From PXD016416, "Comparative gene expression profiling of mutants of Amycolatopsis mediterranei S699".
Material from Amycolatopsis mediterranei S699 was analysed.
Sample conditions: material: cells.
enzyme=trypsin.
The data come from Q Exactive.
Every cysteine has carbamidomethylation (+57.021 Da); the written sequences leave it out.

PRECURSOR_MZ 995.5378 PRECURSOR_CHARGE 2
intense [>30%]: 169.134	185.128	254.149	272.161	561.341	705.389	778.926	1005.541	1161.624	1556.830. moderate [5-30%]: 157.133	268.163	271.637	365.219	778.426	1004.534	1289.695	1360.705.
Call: ALSYPVAQGVDLAGSPVFAK
Confidence: 0.90
Elemental formula: C92H144N22O27
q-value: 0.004
Stretches of unproven order: A1-L2, P5-V10, D11-A13, G14-S15, P16-V17, F18-K20
Annotation:
272.161,b3
254.149,b3-H2O
185.128,b2
561.341,y5
705.389,y7
1005.541,y10 isotope
157.133,a2
1004.534,y10
778.426,y16 2+
268.163,PVA internal
365.219,y3